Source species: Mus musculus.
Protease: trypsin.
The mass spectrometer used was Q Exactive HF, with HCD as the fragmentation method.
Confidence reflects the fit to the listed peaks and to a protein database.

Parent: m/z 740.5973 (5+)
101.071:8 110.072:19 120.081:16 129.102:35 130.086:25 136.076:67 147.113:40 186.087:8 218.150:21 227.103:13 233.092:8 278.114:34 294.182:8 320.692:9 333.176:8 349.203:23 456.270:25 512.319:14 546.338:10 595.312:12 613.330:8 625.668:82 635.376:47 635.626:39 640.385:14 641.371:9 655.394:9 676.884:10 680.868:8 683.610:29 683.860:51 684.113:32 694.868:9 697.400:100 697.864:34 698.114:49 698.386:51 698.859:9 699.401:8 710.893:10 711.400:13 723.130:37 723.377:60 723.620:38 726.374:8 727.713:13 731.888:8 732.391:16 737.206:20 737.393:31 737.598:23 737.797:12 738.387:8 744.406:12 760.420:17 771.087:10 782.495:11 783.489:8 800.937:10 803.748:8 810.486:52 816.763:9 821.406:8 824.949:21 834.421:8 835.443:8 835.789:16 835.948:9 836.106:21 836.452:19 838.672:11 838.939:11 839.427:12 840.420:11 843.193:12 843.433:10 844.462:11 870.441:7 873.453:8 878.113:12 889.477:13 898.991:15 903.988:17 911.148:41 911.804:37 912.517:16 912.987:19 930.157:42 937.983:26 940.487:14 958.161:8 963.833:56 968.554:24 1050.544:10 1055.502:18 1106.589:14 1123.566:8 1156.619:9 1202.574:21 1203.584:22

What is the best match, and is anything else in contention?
{"RLLEQGITGPEGHVLSHPEEVEAEAVYRAVTIAK": "very high"}

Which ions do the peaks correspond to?
147.113 is y1, 218.150 is y2, 546.338 is y10 2+, 710.893 is y13 2+, 760.420 is y14 2+, 824.949 is y15 2+, 889.477 is y16 2+, 937.983 is y17 2+, 625.668 is y17 3+, 1106.589 is y20 2+, 771.087 is y21 3+, 816.763 is y22 3+, 835.789 is y23 3+, 911.148 is y25 3+, 930.157 is y26 3+, 963.833 is y27 3+, 512.319 is b4, 640.385 is b5, 320.692 is b5 2+, 697.400 is b6, 349.203 is b6 2+, 810.486 is b7, 456.270 is b8 2+, 968.554 is b9, 694.868 is b13 2+, 744.406 is b14 2+, 800.937 is b15 2+, 844.462 is b16 2+, 912.987 is b17 2+, 1123.566 is b31 3+, 129.102 is y1-H2O, 130.086 is y1-NH3, 835.443 is b16-H2O 2+, 835.948 is b16-NH3 2+, 903.988 is b17-H2O 2+, 782.495 is a7, 186.087 is int QG, 227.103 is int PE, 101.071 is imm Q, 110.072 is imm H, 136.076 is imm Y, 711.400 is y13 2+ M+1

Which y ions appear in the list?
y1, y2, y10, y13, y14, y15, y16, y17, y20, y21, y22, y23, y25, y26 and y27.

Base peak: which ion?
m/z 697.400, ion b6, the first 6 residues (RLLEQG), charge 1+.

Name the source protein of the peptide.
Dihydropyrimidinase-related protein 4 (Dpysl4, O35098), residues 211 to 244.

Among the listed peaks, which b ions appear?
b4, b5, b6, b7, b8, b9, b13, b14, b15, b16, b17 and b31.